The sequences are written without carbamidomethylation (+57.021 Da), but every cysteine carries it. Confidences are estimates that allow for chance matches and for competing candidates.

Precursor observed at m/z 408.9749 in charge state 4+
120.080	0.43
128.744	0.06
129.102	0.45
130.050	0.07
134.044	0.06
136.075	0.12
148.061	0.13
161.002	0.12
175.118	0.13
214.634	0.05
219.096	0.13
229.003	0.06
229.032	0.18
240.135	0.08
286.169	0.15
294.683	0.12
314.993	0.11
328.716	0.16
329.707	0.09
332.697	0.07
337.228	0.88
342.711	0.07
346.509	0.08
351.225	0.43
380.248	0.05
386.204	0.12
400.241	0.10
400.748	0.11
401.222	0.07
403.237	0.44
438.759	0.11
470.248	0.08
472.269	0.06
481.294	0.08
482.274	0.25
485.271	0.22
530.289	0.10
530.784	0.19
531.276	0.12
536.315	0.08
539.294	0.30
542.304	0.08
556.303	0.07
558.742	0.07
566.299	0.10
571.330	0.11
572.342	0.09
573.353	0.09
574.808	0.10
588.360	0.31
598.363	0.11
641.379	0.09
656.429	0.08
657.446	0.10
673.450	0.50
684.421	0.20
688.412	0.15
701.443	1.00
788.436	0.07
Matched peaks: 175.118 (y1), 329.707 (y5++), 403.237 (y6++), 438.759 (y7++), 482.274 (y8++), 539.294 (y9++), 574.808 (y10++), 386.204 (b3), 485.271 (b4), 556.303 (b5), 542.304 (y4-NH3), 641.379 (y5-NH3), 788.436 (y6-NH3), 530.289 (y9-H2O++), 530.784 (y9-NH3++), 566.299 (y10-NH3++), 240.135 (b2-H2O), 120.080 (immonium F)
Proposed peptide: KEQVANSAFVERVR (99%)
Molecular formula: C70H117N23O22 | Precursor error: -2.4 ppm | Matched intensity: 30% | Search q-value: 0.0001 | Observed mass: 1631.870 Da | Residues the ladder does not order: K1-Q3, V10-V13

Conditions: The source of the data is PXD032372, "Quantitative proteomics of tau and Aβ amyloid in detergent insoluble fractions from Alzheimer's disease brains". The sample analysed here came from Homo sapiens. Sample conditions: material: frontal cortex; clinical group: Alzheimer's disease. Protein digestion was performed with Lys-N. Instrument: Orbitrap Eclipse, HCD.